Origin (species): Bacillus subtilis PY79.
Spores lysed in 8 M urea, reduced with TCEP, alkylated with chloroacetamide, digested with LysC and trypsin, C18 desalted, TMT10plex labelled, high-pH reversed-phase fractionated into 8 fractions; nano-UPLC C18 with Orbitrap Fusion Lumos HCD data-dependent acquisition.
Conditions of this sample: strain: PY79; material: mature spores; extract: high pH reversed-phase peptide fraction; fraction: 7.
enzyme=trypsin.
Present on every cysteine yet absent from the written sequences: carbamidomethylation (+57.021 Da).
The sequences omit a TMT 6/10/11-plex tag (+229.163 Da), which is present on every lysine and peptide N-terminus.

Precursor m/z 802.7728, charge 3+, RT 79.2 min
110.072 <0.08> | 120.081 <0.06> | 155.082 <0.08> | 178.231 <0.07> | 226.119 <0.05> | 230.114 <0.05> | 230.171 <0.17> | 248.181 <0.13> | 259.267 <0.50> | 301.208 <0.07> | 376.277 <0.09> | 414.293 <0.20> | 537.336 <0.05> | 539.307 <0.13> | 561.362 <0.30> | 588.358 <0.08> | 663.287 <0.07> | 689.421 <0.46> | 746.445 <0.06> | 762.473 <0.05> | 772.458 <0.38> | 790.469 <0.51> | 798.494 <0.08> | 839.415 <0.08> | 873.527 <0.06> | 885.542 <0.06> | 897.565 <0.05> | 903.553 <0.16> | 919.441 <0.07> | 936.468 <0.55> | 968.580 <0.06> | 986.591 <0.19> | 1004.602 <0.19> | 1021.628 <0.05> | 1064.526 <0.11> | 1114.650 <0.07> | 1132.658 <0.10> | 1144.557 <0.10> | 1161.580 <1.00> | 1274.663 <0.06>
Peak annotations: 1161.580 = y11 | 936.468 = y8 | 790.469 = b5 | 689.421 = b4 | 772.458 = b5-H2O | 561.362 = b3 | 414.293 = b2 | 1004.602 = b7 | 986.591 = b7-H2O | 230.171 = cleaved tag | 903.553 = b6 | 539.307 = y4 | 1064.526 = y10 | 1144.557 = y11-NH3 | 1132.658 = b8 | 155.082 = internal-PG | 839.415 = y7 | 110.072 = Imm-H | 919.441 = y8-NH3 | 301.208 = b1 | 663.287 = internal-PGNEHQ | 1114.650 = b8-H2O | 120.081 = Imm-F | 885.542 = b6-H2O | 1274.663 = y12 | 226.119 = internal-PGA | 230.114 = internal-QT | 762.473 = a5
Sequences that fit:
1) ALFQTLTQLPGAPGNEHQVR: 99%
PTMs: only the fixed ones | Calculated monoisotopic mass: 2405.3018 Da | Precursor mass error: -2.2 ppm | Matched intensity: 81% | Bond coverage: 13 of 19 | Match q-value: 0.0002 | From protein: Putative aminopeptidase YtoP (ytoP, O34924) | Location: 7-26 | Protein's organism: Bacillus subtilis | Neutral mass: 2405.297 Da
Apparently also in the isolation window: STGLPLVLHGGTGIPTADIK [z=3] - 376.277 = y1 | 588.358 = b4 | 798.494 = b6 | 873.527 = y6 | 897.565 = b7